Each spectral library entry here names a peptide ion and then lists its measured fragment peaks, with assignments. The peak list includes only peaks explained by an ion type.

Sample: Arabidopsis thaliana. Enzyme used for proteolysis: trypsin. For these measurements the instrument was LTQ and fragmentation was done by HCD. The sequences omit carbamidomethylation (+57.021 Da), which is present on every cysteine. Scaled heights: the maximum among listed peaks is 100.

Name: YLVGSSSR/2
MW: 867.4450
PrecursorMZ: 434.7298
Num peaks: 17
112.087 4 Imm-R-NH3
136.076 100 Imm-Y
157.109 2 y1-H2O
158.092 16 y1-NH3
175.119 50 y1
245.124 2 y2-NH3
249.159 85 a2
262.150 2 y2
277.154 35 b2
349.182 3 y3
475.222 3 y5-H2O
476.206 2 y5-NH3
493.236 57 y5
574.292 6 y6-H2O
575.278 25 y6-NH3
592.304 96 y6
705.392 11 y7
Confidence in the match: 98%

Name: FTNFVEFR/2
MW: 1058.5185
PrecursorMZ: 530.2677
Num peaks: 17
120.081 100 Imm-F
158.092 6 y1-NH3
175.119 32 y1
221.128 35 a2
231.113 10 b2-H2O
249.122 13 b2
322.187 21 y2
345.155 5 b3-H2O
361.184 4 int NFV
363.165 5 b3
451.230 18 y3
550.298 18 y4
697.364 20 y5
794.380 6 y6-NH3
811.407 41 y6
895.432 3 y7-NH3
912.453 14 y7
Confidence in the match: 99%

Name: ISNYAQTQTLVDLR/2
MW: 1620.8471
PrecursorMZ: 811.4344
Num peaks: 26
101.071 13 Imm-Q
136.075 33 Imm-Y
173.128 24 a2
175.119 48 y1
183.112 8 b2-H2O
201.123 22 b2
288.202 100 y2
297.155 21 b3-H2O
315.165 33 b3
349.149 9 int NYA
363.165 9 int YAQ
365.144 25 int SNY
403.229 29 y3
436.180 22 int SNYA
450.235 19 a4
478.229 11 b4
502.303 13 y4
549.263 9 b5
716.431 21 y6
844.487 22 y7
945.536 51 y8
1055.572 8 y9-H2O
1056.573 12 y9-NH3
1073.594 46 y9
1144.631 55 y10
1307.697 13 y11
Confidence in the match: 99%